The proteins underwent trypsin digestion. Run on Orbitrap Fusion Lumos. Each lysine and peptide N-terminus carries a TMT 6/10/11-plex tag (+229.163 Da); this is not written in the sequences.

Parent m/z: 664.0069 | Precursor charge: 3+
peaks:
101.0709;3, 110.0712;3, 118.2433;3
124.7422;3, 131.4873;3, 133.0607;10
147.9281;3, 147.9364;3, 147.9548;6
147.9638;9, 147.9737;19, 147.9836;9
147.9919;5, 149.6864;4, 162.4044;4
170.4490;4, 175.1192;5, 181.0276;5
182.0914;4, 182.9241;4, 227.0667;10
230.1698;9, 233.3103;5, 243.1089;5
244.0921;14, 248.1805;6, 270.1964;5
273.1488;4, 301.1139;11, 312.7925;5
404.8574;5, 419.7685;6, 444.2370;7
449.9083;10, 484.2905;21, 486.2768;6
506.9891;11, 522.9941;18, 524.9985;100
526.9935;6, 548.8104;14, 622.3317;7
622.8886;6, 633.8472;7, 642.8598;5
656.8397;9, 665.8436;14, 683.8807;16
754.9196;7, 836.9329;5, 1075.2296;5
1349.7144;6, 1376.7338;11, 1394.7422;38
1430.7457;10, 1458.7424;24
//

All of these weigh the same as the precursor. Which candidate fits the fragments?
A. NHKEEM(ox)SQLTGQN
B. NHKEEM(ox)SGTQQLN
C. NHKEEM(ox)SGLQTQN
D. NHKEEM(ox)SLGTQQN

Result: A, NHKEEM(ox)SQLTGQN.

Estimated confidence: 99%
Ion assignments:
- Imm-Q, 101.0709
- Imm-H, 110.0712
- y1, 133.0607
- cleaved tag, 230.1698
- y2-H2O, 243.1089
- y2-NH3, 244.0921
- y3-NH3, 301.1139
- b3 2+, 419.7685
- b4 2+, 484.2905
- b5 2+, 548.8104
- b6 2+, 622.3317
- b7-H2O 2+, 656.8397
- b7 2+, 665.8436
- b10 2+, 836.9329
- b8-CH4SO, 1394.7422
- a8, 1430.7457
- b8, 1458.7424